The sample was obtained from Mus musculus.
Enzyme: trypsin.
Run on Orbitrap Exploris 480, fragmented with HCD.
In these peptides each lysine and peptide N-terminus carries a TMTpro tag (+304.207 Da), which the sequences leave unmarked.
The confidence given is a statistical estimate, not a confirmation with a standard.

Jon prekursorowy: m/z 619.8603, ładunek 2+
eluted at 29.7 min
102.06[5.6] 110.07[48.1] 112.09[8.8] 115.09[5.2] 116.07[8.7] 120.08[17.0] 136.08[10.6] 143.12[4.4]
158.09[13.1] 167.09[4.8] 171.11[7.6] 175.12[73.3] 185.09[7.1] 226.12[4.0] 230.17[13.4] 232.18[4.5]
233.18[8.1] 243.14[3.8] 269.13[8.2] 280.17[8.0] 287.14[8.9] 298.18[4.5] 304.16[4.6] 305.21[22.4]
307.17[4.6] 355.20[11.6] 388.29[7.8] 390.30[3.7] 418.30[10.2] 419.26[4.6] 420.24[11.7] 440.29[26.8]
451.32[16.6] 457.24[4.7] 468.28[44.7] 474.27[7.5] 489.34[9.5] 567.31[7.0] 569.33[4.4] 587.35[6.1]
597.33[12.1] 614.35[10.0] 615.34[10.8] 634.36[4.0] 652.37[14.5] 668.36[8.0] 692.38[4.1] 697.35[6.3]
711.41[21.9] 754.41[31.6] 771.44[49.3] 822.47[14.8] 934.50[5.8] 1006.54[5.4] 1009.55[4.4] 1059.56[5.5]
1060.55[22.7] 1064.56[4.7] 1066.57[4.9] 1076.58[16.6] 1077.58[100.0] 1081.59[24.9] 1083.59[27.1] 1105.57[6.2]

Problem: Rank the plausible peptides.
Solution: YPSLGLER
Reliability: 0.99

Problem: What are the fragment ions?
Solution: 175.12 (y1), 304.16 (y2), 474.27 (y4), 587.35 (y5), 771.44 (y7), 468.28 (b1), 652.37 (b3), 822.47 (b5), 158.09 (y1-NH3), 287.14 (y2-NH3), 457.24 (y4-NH3), 754.41 (y7-NH3), 634.36 (b3-H2O), 440.29 (a1), 280.17 (PSL-H2O internal), 298.18 (PSL internal), 355.20 (PSLG internal), 597.33 (PSLGLE internal), 102.06 (imm. E), 112.09 (imm. R-NH3), 136.08 (imm. Y), 305.21 (whole tag)

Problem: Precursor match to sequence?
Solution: Using the theoretical m/z of 619.8568, one obtains an error of +5.6 ppm.

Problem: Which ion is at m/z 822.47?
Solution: Ion: b5. m/z: 822.47. Corresponds to the first 5 residues (YPSLG), charge 1+.

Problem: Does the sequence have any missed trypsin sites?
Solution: Zero.

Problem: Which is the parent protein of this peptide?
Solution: Heterochromatin protein 1-binding protein 3 (Hp1bp3, Q3TEA8), residues 193 to 200.